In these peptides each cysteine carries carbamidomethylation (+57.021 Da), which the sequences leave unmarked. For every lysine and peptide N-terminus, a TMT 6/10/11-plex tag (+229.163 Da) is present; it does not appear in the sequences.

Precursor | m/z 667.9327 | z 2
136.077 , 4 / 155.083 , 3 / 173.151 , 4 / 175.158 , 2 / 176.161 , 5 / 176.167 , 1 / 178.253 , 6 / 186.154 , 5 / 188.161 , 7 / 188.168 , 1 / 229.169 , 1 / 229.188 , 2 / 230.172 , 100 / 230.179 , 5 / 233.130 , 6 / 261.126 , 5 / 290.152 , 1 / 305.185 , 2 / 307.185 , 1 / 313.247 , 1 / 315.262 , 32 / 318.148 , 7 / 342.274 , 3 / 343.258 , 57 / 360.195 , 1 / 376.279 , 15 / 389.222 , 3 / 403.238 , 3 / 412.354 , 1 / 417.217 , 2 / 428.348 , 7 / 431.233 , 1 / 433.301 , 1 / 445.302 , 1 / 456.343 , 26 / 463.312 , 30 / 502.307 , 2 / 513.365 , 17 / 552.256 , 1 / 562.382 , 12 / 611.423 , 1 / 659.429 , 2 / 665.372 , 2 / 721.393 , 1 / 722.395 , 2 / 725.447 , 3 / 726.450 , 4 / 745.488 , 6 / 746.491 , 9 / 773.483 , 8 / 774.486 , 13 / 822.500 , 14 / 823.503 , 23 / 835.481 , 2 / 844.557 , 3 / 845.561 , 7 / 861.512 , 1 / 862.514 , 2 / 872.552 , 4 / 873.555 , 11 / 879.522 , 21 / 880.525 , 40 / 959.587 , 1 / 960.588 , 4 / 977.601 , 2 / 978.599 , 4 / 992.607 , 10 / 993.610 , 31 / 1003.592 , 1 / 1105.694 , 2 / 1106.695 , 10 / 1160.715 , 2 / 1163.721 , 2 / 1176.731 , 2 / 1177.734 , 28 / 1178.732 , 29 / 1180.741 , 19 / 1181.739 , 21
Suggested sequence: LLGPYVSK [99%]
Chemical formula: C58[13C]8H109N11[15N]2O15 | Calculated mass: 1333.8375 Da | Precursor error: +10.0 ppm | Backbone bonds with an ion: 7 of 7 | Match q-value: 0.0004 | Protein match: GCN5-related N-acetyltransferase (Dhaf_3210, B8G1H7) | Protein positions: 83-90 | Taxon: Desulfitobacterium hafniense | Order taken from the database: none
Fragment ions:
136.077 immonium Y
230.172 cleaved tag
315.262 a1
318.148 internal GPY
343.258 b1
360.195 internal PYV
376.279 y1
403.238 y5-NH3^2+
417.217 internal GPYV
428.348 a2
431.233 internal LGPY
445.302 y2-H2O
456.343 b2
463.312 y2
513.365 b3
562.382 y3
725.447 y4
745.488 a5
773.483 b5
822.500 y5
844.557 a6
861.512 y6-H2O
872.552 b6
879.522 y6
959.587 b7
992.607 y7

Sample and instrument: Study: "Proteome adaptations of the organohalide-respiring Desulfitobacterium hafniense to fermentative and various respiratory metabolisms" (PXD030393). Sample source (organism): Desulfitobacterium hafniense DCB-2. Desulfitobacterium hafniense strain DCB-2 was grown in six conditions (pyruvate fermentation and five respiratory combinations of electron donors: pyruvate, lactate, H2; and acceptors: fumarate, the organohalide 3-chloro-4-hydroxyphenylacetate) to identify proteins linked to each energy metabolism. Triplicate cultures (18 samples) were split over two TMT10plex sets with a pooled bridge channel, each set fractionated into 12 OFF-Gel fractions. Recorded for this sample: strain: DCB-2; material: cells; extract: OFF-Gel peptide fraction; fraction: 12. Proteolytic enzyme: trypsin. MS/MS on Orbitrap Fusion Lumos, fragmentation by HCD.